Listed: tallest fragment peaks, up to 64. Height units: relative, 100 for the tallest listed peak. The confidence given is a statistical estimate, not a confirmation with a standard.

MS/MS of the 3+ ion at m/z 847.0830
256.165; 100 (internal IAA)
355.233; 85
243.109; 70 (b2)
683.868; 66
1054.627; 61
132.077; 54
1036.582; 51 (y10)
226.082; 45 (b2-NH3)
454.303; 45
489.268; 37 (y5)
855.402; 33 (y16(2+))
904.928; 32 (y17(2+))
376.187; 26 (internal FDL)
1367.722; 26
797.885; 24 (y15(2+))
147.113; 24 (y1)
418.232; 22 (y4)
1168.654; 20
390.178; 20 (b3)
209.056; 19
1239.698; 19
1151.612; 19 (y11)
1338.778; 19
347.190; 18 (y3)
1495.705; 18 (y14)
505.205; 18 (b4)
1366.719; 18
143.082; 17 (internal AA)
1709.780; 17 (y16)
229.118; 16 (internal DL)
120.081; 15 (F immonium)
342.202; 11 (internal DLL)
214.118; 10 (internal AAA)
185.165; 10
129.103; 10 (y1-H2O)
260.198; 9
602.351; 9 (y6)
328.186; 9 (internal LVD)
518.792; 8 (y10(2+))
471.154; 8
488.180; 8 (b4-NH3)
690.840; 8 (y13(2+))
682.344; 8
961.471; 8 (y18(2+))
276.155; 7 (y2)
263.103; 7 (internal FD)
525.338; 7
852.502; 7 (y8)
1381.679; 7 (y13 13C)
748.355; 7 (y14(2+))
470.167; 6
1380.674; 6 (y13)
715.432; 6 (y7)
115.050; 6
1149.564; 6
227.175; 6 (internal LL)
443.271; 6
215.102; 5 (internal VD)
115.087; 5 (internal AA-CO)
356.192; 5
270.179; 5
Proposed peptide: NQFDLLVDVDNDDPSHLIAAAEK (very strong, 99%)
Mods: none
Calculated monoisotopic mass: 2538.2238 Da
Precursor error: +1.3 ppm
Backbone bonds with an ion: 19 of 22
Order not fixed by the main ion series: N1-Q2, N11-D12, P14-S15

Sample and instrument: Peptides were produced with trypsin as the protease. Measured on Q Exactive.